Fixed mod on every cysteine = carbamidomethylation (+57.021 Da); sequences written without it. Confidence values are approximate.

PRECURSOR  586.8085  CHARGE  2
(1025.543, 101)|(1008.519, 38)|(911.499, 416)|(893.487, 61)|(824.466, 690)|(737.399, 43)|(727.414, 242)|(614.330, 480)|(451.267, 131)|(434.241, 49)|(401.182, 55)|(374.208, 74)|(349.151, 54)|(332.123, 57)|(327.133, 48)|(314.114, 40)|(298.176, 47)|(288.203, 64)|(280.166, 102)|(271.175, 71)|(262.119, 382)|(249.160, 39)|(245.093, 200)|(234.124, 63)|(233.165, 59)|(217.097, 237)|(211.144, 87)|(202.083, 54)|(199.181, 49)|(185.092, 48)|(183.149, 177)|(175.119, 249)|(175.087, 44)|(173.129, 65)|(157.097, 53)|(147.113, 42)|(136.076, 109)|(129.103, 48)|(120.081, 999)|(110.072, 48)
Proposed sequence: FNSPIYYLR
Chance of being right: 0.99
Modified residues: none; Molecular formula: C57H81N13O14; Error: -0.1 ppm; Matched intensity: 87%; Backbone bonds with an ion: 8 of 8; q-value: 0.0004; Neutral mass: 1171.602 Da; Order not fixed by the main ion series: none
Identified fragments: y1 at 175.119, y2 at 288.203, y3 at 451.267, y4 at 614.330, y5 at 727.414, y6 at 824.466, y7 at 911.499, y8 at 1025.543, b2 at 262.119, b3 at 349.151, y2-NH3 at 271.175, y3-NH3 at 434.241, y7-H2O at 893.487, y8-NH3 at 1008.519, b2-NH3 at 245.093, b3-NH3 at 332.123, a2 at 234.124, internal SP-CO at 157.097, internal PI-CO at 183.149, internal SP at 185.092, internal NS at 202.083, internal PI at 211.144, internal SPI-H2O at 280.166, internal SPI at 298.176, internal YY at 327.133, internal PIY at 374.208, immonium F at 120.081, immonium Y at 136.076

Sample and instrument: The study's record names Spodoptera frugiperda and Trichoplusia ni. The sample: strain: Sf21; material: cells; extract: tryptic peptides, high pH reversed-phase prefractionated; method: MaxQuant Andromeda peak list, HCD FTMS. Protein digestion was performed with trypsin. Charge deconvolution was applied to those fragments whose charge was readable.